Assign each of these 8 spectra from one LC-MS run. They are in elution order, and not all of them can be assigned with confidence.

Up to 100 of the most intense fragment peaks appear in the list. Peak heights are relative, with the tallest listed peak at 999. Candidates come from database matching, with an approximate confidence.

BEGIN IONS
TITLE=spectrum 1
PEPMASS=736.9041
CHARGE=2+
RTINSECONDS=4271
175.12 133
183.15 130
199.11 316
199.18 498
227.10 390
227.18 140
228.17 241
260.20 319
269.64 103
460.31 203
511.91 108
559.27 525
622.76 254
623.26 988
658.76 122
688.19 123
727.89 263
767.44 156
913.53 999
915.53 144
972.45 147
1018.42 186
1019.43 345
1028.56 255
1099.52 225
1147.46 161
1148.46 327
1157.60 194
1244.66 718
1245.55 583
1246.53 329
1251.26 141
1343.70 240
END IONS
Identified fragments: {"913.53": "y8", "1244.66": "y11", "559.27": "b5", "199.18": "internal LI-CO", "260.20": "y2", "727.89": "parent-NH3++", "1028.56": "y9", "228.17": "b2", "1343.70": "y12", "1099.52": "b10", "460.31": "y4", "1157.60": "y10", "227.18": "internal LI"}
Best hit: KVSEDPQVESLIK at M+1
Assignment confidence: 99%
Modifications: none; Protein: (R)-citramalate synthase (cimA, O66682); Observed mass: 1471.794 Da (M+1 peak); Residues the ladder does not order: P6-E9, I12-K13

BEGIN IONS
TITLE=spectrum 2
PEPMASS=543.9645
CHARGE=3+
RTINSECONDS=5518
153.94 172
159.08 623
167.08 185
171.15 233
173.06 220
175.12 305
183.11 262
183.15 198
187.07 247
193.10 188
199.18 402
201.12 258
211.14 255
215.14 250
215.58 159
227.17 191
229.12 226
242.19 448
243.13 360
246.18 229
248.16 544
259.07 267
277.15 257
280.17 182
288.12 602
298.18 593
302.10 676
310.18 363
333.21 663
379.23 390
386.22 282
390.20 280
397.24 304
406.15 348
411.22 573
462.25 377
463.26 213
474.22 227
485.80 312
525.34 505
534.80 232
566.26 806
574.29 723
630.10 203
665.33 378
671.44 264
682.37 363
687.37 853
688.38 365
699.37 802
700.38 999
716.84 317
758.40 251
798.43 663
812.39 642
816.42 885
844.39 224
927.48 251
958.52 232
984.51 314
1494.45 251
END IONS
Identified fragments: {"700.38": "b6", "816.42": "y6", "687.37": "y5", "574.29": "y4", "298.18": "b5-H2O++", "411.22": "y3", "248.16": "y2", "199.18": "a2", "682.37": "b6-H2O", "758.40": "y12++", "474.22": "internal KEES", "227.17": "b2"}
Best hit: ILKEESIELYYTK at M+1
Assignment confidence: 99%
Modifications: none; Protein: Arginine--tRNA ligase (argS, O67068); Observed mass: 1628.872 Da (M+1 peak); Residues the ladder does not order: K3-S6, T12-K13

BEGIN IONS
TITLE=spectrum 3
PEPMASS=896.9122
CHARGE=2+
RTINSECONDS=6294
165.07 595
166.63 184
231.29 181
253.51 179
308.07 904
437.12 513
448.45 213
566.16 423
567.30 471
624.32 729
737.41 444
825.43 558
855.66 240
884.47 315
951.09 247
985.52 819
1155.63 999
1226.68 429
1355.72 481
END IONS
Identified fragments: {"1155.63": "y10", "308.07": "b2", "985.52": "y8", "624.32": "y5", "437.12": "b3", "1355.72": "y12", "567.30": "y4", "737.41": "y6", "1226.68": "y11", "566.16": "b4", "884.47": "y7"}
Best hit: M[Oxidation]C[Carbamidomethyl]EEAGITFIGPHWK at M+1
Assignment confidence: 99%
Modifications: oxidation on M1 and carbamidomethylation on C2; Protein: Pyruvate carboxylase n-terminal domain (pycB, O67483); Observed mass: 1791.810 Da (M+1 peak); Residues the ladder does not order: M1-C2, G6-I7, P12-K15

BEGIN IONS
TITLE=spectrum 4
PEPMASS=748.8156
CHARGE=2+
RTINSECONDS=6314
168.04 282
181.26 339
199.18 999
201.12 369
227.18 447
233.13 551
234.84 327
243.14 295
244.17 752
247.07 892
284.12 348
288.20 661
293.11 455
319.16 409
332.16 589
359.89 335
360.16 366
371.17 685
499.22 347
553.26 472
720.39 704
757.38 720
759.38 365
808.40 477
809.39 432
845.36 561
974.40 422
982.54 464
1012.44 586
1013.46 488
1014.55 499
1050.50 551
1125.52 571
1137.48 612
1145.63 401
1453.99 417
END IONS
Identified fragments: {"247.07": "b2", "1137.48": "y8", "332.16": "a3", "845.36": "y6", "553.26": "y4", "974.40": "y7", "319.16": "y2", "360.16": "b3"}
Best hit: MDLYEYEAYD[Carbamidomethyl]K
Assignment confidence: 75%
Observed mass: 1495.617 Da

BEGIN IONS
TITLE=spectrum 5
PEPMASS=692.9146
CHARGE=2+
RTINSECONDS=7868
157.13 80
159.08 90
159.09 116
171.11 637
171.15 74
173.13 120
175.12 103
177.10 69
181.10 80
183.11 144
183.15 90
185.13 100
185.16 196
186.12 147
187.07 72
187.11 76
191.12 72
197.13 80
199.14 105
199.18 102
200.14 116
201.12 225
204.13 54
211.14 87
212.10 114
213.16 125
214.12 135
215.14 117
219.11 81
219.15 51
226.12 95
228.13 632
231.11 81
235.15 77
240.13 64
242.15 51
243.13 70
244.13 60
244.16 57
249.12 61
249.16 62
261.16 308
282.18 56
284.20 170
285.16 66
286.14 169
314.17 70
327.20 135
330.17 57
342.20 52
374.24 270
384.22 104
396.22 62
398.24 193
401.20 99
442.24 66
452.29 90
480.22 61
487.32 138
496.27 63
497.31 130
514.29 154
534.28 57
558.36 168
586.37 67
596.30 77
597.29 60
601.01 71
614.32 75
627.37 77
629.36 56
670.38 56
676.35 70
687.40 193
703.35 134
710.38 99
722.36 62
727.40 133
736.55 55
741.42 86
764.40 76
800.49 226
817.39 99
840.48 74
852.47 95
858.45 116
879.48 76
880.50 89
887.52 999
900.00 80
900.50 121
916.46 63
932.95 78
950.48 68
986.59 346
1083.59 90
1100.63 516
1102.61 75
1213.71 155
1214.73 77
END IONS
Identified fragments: {"887.52": "y8", "171.11": "b2", "1100.63": "y10", "986.59": "y9", "261.16": "y2", "374.24": "y3", "800.49": "y7", "398.24": "b4", "687.40": "y6", "284.20": "b3", "558.36": "y5", "1213.71": "y11", "487.32": "y4", "327.20": "internal VIN", "497.31": "b5", "401.20": "internal SLEA", "1083.59": "y10-NH3", "879.48": "b9-H2O", "314.17": "internal LEA", "244.13": "y2-NH3", "670.38": "y6-NH3"}
Best hit: AVINVSLEAILNK at M+1
Assignment confidence: 99%
Modifications: none; Protein: HDOD domain-containing protein (aq_478, O66775); Observed mass: 1383.815 Da (M+1 peak); Residues the ladder does not order: A1-V2, N12-K13

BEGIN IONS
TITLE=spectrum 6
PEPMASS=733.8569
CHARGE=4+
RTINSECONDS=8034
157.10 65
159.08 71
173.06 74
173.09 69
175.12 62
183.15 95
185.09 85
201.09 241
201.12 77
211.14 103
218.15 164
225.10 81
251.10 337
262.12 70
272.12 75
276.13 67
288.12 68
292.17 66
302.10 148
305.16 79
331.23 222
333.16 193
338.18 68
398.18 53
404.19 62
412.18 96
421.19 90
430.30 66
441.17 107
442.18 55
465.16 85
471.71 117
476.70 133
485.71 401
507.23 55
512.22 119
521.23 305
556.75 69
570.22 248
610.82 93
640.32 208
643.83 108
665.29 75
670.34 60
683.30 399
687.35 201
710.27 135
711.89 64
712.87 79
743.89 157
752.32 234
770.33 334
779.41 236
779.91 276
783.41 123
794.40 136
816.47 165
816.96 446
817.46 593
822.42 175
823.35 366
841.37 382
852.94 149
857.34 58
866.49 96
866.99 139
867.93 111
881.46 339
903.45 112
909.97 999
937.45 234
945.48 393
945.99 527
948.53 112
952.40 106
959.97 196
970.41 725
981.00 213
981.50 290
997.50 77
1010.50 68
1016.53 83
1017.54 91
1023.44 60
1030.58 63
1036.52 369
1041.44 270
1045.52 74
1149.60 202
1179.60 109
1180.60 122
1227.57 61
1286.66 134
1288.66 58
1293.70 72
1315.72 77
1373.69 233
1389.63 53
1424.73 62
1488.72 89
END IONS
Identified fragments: {"909.97": "y17++", "970.41": "b9", "945.99": "y18++ isotope", "485.71": "b9++", "683.30": "b6", "945.48": "y18++", "841.37": "b8", "1036.52": "y9", "823.35": "b8-H2O", "881.46": "y16++", "770.33": "b7", "521.23": "b10++", "981.50": "y19++ isotope", "779.91": "y14++ isotope", "1041.44": "b10", "570.22": "b5", "201.09": "internal AE", "779.41": "y14++", "752.32": "b7-H2O", "937.45": "y8", "1373.69": "y12", "331.23": "y3", "981.00": "y19++", "1149.60": "y10", "687.35": "y12++", "333.16": "internal AGGF", "822.42": "y7", "218.15": "y2", "743.89": "y13++", "852.94": "y15++", "1286.66": "y11", "476.70": "b9-H2O++", "512.22": "b10-H2O++", "643.83": "y11++", "441.17": "b4", "952.40": "b9-H2O", "412.18": "b8-H2O++", "421.19": "b8++", "225.10": "internal SH", "201.12": "y2-NH3", "665.29": "b6-H2O", "272.12": "internal AEA", "1045.52": "y20++", "159.08": "internal SA", "262.12": "internal GGF", "173.09": "internal AE-CO", "556.75": "b11++", "288.12": "internal SAE", "338.18": "internal ISH", "276.13": "internal GFA", "430.30": "y4", "1023.44": "b10-H2O"}
Best hit: SSHEELSAEAAGGFAISHIVDC[Carbamidomethyl]TMVLAK at M+2
Assignment confidence: 99%
Modifications: carbamidomethylation on C22; Protein: KaiC domain-containing protein (aq_204, O66582); Observed mass: 2931.398 Da (M+2 peak); Residues the ladder does not order: S1-E4, C22-M24, A27-K28

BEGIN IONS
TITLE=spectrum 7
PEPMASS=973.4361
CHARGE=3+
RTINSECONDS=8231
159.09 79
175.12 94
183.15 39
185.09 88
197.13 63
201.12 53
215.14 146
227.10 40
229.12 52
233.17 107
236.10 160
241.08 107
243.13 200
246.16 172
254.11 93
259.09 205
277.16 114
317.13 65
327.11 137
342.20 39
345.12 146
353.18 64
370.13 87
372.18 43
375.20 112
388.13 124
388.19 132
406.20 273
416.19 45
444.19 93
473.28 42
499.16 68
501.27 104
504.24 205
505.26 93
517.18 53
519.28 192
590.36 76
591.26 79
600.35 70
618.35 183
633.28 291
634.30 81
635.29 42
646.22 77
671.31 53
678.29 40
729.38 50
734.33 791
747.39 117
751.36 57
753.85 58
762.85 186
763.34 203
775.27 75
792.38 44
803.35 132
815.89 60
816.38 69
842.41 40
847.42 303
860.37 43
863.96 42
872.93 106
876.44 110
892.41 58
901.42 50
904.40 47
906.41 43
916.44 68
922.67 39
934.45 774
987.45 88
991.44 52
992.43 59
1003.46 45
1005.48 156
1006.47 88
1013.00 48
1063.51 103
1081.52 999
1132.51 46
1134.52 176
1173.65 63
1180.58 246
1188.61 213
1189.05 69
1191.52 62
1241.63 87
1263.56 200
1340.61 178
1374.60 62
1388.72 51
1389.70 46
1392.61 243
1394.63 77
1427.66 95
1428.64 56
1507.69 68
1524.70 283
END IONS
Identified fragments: {"1081.52": "y9", "734.33": "y6", "934.45": "y8", "847.42": "y7", "633.28": "y5", "1524.70": "y13", "406.20": "b3", "1180.58": "y10", "1392.61": "b11", "259.09": "internal EE", "504.24": "y4", "1263.56": "b10", "243.13": "b2", "519.28": "b4", "762.85": "y13++", "618.35": "b5", "1340.61": "y11", "1134.52": "b9", "246.16": "y2", "1005.48": "b8", "215.14": "a2", "345.12": "internal PSC[Carbamidomethyl]", "327.11": "internal PSC[Carbamidomethyl]-H2O", "388.19": "b3-H2O", "388.13": "internal EEE", "747.39": "b6", "277.16": "internal LY", "375.20": "y3", "876.44": "b7", "241.08": "internal EE-H2O", "501.27": "b4-H2O", "1063.51": "y9-H2O", "1427.66": "y12", "175.12": "y1", "444.19": "internal PSC[Carbamidomethyl]V", "185.09": "internal PS", "370.13": "internal EEE-H2O", "591.26": "internal PSC[Carbamidomethyl]VF", "916.44": "y8-H2O", "1374.60": "b11-H2O", "753.85": "y13-H2O++", "517.18": "internal EEEE", "201.12": "internal SL", "229.12": "internal VE", "729.38": "b6-H2O", "678.29": "internal PSC[Carbamidomethyl]VFS", "227.10": "internal EP", "342.20": "internal LVE"}
Best hit: ELYLVEEEEEEPSC[Carbamidomethyl]VFSLTEEEAR at M+2
Assignment confidence: 99%
Modifications: carbamidomethylation on C14; Protein: RCK C-terminal domain-containing protein (aq_2028, O67822); Observed mass: 2917.286 Da (M+2 peak); Residues the ladder does not order: E1-L2

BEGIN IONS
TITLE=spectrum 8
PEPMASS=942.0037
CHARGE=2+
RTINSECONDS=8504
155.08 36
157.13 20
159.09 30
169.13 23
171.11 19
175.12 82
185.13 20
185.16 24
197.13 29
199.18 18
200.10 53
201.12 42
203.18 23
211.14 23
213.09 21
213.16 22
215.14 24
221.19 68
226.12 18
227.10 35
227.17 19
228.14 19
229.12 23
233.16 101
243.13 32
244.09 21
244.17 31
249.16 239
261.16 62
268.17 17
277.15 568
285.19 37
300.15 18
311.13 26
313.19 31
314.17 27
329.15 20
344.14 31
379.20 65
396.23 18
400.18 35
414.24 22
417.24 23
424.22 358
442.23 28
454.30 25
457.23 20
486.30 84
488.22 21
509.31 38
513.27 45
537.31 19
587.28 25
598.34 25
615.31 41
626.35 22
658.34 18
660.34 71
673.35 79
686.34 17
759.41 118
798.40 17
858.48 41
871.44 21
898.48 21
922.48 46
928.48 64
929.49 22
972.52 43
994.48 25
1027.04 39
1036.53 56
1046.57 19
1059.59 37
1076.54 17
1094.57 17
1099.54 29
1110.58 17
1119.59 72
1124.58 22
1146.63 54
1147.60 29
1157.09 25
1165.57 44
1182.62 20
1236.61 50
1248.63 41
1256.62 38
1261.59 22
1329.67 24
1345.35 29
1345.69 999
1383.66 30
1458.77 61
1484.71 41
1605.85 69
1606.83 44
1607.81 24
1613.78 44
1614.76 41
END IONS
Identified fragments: {"1345.69": "y11", "277.15": "b2", "424.22": "b3", "249.16": "a2", "759.41": "y6", "233.16": "internal IF-CO", "175.12": "y1", "673.35": "y11++", "1119.59": "y9", "660.34": "y5", "1605.85": "y13", "261.16": "internal IF", "1458.77": "y12", "972.52": "y8", "858.48": "y7", "1248.63": "y10", "509.31": "a4", "227.10": "internal PE", "243.13": "internal LE", "313.19": "internal NVV", "159.09": "immonium W", "587.28": "internal PEFNV", "215.14": "internal LE-CO", "211.14": "internal IP", "417.24": "y3", "537.31": "b4", "396.23": "a3", "686.34": "internal PEFNVV"}
Best hit: YIFIPEFNVVGWLER at M+1
Assignment confidence: 99%
Modifications: none; Protein: Ferredoxin oxidoreductase alpha subunit (forA1, O67254); Observed mass: 1881.993 Da (M+1 peak); Residues the ladder does not order: Y1-I2, G11-W12, L13-E14

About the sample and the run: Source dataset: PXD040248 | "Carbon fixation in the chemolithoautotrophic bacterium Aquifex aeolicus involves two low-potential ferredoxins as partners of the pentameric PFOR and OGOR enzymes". The sample comes from Aquifex aeolicus. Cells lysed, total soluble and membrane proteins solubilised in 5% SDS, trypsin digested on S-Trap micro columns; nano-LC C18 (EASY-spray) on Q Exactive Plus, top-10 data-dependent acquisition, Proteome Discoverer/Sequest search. Experimental condition: strain: VF5; material: cells; medium: SME mineral medium with H2/CO2 and thiosulfate; time: late exponential phase; extract: soluble fraction. Proteins were proteolysed with trypsin. Fragmentation type: HCD.